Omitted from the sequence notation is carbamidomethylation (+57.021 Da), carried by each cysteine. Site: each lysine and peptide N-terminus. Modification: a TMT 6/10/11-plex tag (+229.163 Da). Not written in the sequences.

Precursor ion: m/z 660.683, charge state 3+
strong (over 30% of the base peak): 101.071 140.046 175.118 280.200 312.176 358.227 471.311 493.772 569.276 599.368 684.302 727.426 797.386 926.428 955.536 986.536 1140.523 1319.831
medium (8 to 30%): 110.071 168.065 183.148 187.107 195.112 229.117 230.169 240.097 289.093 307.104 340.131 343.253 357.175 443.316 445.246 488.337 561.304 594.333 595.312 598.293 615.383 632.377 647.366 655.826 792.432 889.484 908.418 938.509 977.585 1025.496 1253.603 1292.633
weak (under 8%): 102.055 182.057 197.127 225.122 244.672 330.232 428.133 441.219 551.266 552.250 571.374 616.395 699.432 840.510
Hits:
1. QIQQLDVELDQEHR 99%
Calculated mass: 1979.0275 Da; Matched intensity: 60%; Backbone bonds with an ion: 13 of 13; From protein: Intraflagellar transport protein 74 homolog (NEMVEDRAFT_v1g235861, A7SRQ9); Measured neutral mass: 1979.027 Da
Fragment ions: 101.071 (imm Q); 102.055 (imm E); 110.071 (imm H); 175.118 (y(1)+); 229.117 (int LD); 230.169 (tag ion); 312.176 (y(2)+); 330.232 (a(1)+); 357.175 (int QLD); 358.227 (b(1)+); 441.219 (y(3)+); 443.316 (a(2)+); 471.311 (b(2)+); 551.266 (y(4)-H2O+); 552.250 (y(4)-NH3+); 569.276 (y(4)+); 571.374 (a(3)+); 599.368 (b(3)+); 684.302 (y(5)+); 699.432 (a(4)+); 727.426 (b(4)+); 797.386 (y(6)+); 840.510 (b(5)+); 908.418 (y(7)-H2O+); 926.428 (y(7)+); 938.509 (b(6)-NH3+); 955.536 (b(6)+); 1025.496 (y(8)+); 1140.523 (y(9)+); 1253.603 (y(10)+)

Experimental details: The sample derives from Nematostella vectensis. Experimental condition: material: decellularized mesoglea (extracellular matrix). Protease: trypsin. Measurements were performed with Q Exactive as the instrument.